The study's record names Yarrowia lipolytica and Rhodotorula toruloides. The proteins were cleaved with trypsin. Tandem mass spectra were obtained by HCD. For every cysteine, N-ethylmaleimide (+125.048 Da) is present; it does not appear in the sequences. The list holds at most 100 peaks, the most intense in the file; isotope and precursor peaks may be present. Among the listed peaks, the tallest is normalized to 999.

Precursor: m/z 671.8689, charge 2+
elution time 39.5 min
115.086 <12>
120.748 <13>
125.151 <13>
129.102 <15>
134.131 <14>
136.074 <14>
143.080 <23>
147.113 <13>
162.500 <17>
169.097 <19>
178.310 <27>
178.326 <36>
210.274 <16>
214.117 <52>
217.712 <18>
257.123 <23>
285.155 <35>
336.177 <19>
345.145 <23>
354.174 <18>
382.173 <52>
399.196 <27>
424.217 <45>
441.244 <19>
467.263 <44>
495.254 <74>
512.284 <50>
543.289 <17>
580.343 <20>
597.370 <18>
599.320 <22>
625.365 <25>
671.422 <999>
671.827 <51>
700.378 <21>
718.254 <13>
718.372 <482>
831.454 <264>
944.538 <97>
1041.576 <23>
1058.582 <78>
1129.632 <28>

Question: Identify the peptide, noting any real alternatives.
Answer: AAAANIIPSSTGAAK
Posterior probability: 99%

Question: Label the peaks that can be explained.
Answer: 718.372 is y8 | 831.454 is y9 | 944.538 is y10 | 1058.582 is y11 | 495.254 is b6-NH3 | 214.117 is b3 | 382.173 is b5-NH3 | 512.284 is b6 | 285.155 is b4 | 399.196 is b5 | 625.365 is b7 | 257.123 is int. AAN | 143.080 is b2 | 597.370 is a7 | 129.102 is y1-H2O | 147.113 is y1 | 115.086 is a2

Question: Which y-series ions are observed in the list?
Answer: y1, y8, y9, y10 and y11.

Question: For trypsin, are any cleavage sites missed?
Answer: No.

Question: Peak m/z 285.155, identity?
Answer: m/z 285.155 is assigned as b4, that is, the first 4 residues (AAAA), charge 1+.